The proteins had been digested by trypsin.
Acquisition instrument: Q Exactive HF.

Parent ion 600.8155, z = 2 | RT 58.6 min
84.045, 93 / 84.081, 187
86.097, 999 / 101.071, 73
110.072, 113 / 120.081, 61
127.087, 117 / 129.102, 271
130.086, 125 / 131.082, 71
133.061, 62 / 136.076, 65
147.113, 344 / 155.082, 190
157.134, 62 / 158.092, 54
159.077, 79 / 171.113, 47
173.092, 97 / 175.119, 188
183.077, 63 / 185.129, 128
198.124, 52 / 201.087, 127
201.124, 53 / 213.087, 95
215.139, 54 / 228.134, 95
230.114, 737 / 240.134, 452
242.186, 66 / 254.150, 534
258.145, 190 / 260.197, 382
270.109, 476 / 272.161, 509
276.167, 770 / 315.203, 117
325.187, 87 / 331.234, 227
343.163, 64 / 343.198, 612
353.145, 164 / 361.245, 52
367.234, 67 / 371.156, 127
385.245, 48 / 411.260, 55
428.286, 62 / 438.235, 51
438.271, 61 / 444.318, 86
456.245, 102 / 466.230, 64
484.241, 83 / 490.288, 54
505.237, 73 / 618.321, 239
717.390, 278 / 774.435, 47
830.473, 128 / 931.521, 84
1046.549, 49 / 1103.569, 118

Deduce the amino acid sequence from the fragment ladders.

Precursor: m/z 600.8155; charge: 2+; neutral mass: 1199.616 Da.

The y-ion series, read from the C-terminus, with a start of 19.018 (water plus a proton):
y1 175.119: +156.101 = R
y2 276.167: +101.048 = T
y4 505.237: +229.070 = a gap (could be D + N, in either order)
y5 618.321: +113.084 = L/I
y6 717.390: +99.069 = V
y7 830.473: +113.083 = L/I
y8 931.521: +101.048 = T
y9 1046.549: +115.028 = D
y10 1103.569: +57.020 = G
Final y -> MH+: 97.05 = P

b series from the N-terminal end, starting value H+ (1.007):
b2 155.082: +154.075 = a gap (could be G + P, in either order)
b3 270.109: +115.027 = D
b4 371.156: +101.047 = T
b5 484.241: +113.085 = L/I

From these steps alone: PGDTLVL(229.070 Da)TR. Any L could be I.

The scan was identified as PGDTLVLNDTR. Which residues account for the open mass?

ND accounts for the 229.070 gap (calc. 229.070).
Peptide mass: 1199.615 Da (calculated).

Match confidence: high
Peak labels:
86.10,immonium L/I
127.09,a2
155.08,b2
158.09,y1-NH3
175.12,y1
270.11,b3
276.17,y2
343.16,a4
353.15,b4-H2O
371.16,b4
456.25,a5
466.23,b5-H2O
484.24,b5
505.24,y4
618.32,y5
717.39,y6
830.47,y7
931.52,y8
1046.55,y9
1103.57,y10